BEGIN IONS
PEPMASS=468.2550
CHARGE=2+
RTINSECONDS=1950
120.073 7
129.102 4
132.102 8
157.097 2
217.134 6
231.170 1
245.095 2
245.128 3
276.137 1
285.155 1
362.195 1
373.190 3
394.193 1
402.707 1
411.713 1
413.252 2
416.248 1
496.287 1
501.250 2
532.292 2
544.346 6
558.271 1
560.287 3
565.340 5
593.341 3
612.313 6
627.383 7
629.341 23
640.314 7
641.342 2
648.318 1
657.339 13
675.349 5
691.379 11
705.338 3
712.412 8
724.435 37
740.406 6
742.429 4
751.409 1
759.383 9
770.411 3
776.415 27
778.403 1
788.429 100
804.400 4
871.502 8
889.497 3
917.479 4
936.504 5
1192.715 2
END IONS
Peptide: FPM[+15.9949]KQGVL
ID confidence: almost certain
Modifications: oxidation on M3 | Formula: C43H70N10O11S | Calculated mass: 934.4946 Da | Intensity explained: 67% | Bonds covered: 7 of 7 | Protein match: Small ribosomal subunit protein eS6 (RPS6, P62753) | Precursor neutral mass: 934.495 Da | Order not fixed by the main ion series: none
Peak annotations:
132.102: y1
231.170: y2
416.248: y4
544.346: y5
691.379: y6
788.429: y7
245.128: b2
648.318: b5
705.338: b6
804.400: b7
402.707: b7^2+
627.383: y6-CH4SO
724.435: y7-CH4SO
641.342: b6-CH4SO
740.406: b7-CH4SO
394.193: b7-NH3^2+
217.134: a2
776.415: a7
285.155: internal QGV
373.190: internal PM[+15.9949]K
413.252: internal KQGV
501.250: internal PM[+15.9949]KQ
558.271: internal PM[+15.9949]KQG
657.339: internal PM[+15.9949]KQGV

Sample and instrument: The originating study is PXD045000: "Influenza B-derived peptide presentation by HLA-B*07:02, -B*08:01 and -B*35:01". The biological source of the sample is Homo sapiens. Sample details: strain: C1R.B*07:02; material: B-lymphoblastoid cells; genotype: transfected with HLA-B*07:02; treatment: uninfected; extract: HLA class I peptides immunopurified with W6/32 antibody; fraction: pool 7. Digestion protocol: none (no protease). Mass spectrometer used: Q Exactive.